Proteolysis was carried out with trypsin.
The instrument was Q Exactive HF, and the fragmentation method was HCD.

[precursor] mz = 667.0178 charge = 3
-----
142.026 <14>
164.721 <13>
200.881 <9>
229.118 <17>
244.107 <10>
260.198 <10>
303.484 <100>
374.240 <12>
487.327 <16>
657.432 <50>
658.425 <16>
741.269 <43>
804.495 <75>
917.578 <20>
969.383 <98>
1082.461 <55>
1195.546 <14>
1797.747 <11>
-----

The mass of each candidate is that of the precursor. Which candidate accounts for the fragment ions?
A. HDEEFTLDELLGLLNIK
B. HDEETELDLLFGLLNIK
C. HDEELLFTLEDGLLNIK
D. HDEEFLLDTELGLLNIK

HDEETELDLLFGLLNIK, choice B. Matched b and y ions by option: 4 for A, 10 for B, 4 for C and 4 for D.

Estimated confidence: secure, 99%
Fragment matches:
260.198  y2
374.240  y3
487.327  y4
657.432  y6
804.495  y7
917.578  y8
741.269  b6
969.383  b8
1082.461  b9
1195.546  b10
229.118  internal LD